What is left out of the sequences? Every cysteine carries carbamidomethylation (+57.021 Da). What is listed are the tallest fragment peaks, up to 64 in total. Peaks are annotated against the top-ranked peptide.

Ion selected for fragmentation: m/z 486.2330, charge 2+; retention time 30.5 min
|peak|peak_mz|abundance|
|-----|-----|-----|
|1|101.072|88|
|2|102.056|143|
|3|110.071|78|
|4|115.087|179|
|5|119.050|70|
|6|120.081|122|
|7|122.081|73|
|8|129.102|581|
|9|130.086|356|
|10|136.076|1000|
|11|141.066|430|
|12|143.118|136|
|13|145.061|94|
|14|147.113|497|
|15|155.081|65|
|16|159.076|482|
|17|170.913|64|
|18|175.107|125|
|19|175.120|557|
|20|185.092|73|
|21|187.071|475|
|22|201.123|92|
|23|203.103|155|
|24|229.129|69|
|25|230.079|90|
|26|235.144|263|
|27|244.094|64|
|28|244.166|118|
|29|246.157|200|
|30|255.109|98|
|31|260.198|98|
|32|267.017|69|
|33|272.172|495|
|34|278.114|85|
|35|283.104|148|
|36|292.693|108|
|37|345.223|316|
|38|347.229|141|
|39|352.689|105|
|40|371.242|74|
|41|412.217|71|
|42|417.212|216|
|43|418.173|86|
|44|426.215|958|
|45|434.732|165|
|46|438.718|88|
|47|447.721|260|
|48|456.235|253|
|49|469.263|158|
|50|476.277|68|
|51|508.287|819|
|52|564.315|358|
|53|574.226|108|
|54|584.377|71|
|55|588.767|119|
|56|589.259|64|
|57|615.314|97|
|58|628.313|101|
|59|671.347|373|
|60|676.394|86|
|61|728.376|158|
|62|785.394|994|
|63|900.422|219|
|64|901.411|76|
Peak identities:
m/z 136.076: imm. Y
m/z 159.076: a2
m/z 175.120: y1
m/z 187.071: b2
m/z 229.129: y2-NH3
m/z 230.079: int(DGG)
m/z 244.094: b3
m/z 246.157: y2
m/z 278.114: int(GGY)
m/z 283.104: b4-H2O
m/z 345.223: y3
m/z 508.287: y4
m/z 671.347: y5
m/z 728.376: y6
m/z 785.394: y7
m/z 900.422: y8
Suggested sequence: ADGGYYVAR
Estimated confidence: confident, 99%
Modified residues: none
Elemental formula: C43H62N12O14
Theoretical neutral mass: 970.4508 Da
Mass error: +0.6 ppm
Intensity explained: 42%
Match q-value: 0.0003
Source protein: D-isomer specific 2-hydroxyacid dehydrogenase NAD-binding domain-containing protein (AXG93_163s1370, A0A176VCB6)
Protein positions: 589-597
Organism: Marchantia polymorpha
Measured neutral mass: 970.451 Da
Order taken from the database: none

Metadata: Taxon: Marchantia polymorpha. Experimental condition: run type: fraction series; material: thallus with rhizoids; pooled conditions: Tak-1, Tak-2, Mpfer-1, Mpmri-1; extract: strong cation exchange fractionation; fraction: SCX fraction 6. Enzyme: trypsin. How were the spectra acquired? On Q Exactive Plus, using HCD.